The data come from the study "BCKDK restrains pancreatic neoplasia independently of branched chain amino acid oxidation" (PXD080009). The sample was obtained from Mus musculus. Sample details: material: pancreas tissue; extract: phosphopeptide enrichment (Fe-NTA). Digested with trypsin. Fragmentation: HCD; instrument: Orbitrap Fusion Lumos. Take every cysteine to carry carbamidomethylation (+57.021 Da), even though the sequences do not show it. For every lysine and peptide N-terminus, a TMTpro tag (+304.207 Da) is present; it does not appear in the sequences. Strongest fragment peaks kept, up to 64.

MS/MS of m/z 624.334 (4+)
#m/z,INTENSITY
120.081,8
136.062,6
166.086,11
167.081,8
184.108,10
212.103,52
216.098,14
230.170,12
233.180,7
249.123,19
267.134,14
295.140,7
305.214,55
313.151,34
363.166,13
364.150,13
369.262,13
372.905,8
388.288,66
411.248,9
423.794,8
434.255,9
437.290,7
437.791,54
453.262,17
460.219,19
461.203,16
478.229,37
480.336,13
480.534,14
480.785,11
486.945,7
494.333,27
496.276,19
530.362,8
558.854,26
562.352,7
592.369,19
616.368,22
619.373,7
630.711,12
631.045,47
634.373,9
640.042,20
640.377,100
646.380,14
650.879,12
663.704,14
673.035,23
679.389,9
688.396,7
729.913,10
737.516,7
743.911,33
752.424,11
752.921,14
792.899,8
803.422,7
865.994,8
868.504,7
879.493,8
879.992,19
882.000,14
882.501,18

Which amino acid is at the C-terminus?
Residue: phenylalanine (F).

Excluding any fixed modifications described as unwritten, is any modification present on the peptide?
Yes. Modification entry: phosphorylation on S6.

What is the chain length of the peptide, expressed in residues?
The peptide is 13 residues long.

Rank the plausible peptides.
KHIEDS(ph)GEKPNTF - firm

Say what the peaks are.
120.081 → immonium F
166.086 → y1
249.123 → y2-H2O
267.134 → y2
295.140 → internal PNT-H2O
305.214 → whole tag
313.151 → internal PNT
363.166 → y3-H2O
364.150 → y3-NH3
369.262 → b1^2
372.905 → b4^3
411.248 → b5^3
437.791 → b2^2
460.219 → y4-H2O
461.203 → y4-NH3
478.229 → y4
494.333 → b3^2
558.854 → b4^2
616.368 → b5^2
619.373 → internal GEK
650.879 → b6-H3PO4^2
673.035 → b9^3
679.389 → b7-H3PO4^2
737.516 → b1
743.911 → b8-H3PO4^2
792.899 → b8^2

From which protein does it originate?
Secretogranin-1 (Chgb, P16014), residues 185 to 197.

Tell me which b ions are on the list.
b1, b2, b3, b4, b5, b8 and b9.